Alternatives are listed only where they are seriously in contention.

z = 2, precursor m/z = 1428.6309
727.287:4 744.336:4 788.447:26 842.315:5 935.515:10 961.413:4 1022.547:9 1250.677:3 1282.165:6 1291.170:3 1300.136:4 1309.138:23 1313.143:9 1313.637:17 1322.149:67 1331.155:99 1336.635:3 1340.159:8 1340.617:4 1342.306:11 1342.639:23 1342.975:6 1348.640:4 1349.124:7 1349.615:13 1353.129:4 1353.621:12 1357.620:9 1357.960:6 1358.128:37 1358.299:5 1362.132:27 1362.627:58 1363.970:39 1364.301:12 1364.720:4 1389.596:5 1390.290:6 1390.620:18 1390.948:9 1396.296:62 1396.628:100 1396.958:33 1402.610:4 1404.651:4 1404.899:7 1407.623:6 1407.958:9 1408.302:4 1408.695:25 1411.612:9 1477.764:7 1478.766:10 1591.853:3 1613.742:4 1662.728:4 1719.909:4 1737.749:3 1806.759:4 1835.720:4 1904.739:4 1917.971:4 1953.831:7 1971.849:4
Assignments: y9 at 1250.677, y10 +N at 1364.720, y11 +N at 1478.766, y12 +I at 1591.853, y13 +Q at 1719.909, y15-H2O at 1917.971, b14-NH3 at 1904.739
Call: [+229.1629]-NT[+79.9663]S[+79.9663]NDSEQINNN[+0.9840]LSFPNSNK[+229.1629] [0.30]; or [+229.1629]-NT[+79.9663]S[+79.9663]NDSEQINN[+0.9840]NLSFPNSNK[+229.1629] [0.15]

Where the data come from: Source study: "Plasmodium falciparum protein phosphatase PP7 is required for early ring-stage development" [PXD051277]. The sample originates from Plasmodium falciparum 3D7. The sample: strain: 3D7 DiCre PP7-HA:loxP; material: schizonts (saponin-lysed parasite pellet); medium: RPMI 1640 with Albumax II in human erythrocytes; extract: SMOAC phosphopeptide enrichment, basic reversed-phase fractionation; tmt channels: vehicle (DMSO) vs rapamycin-induced PP7 disruption, 5 each; fraction: fraction 4. Cleaved with trypsin. Instrument and fragmentation method: Orbitrap Eclipse, CID.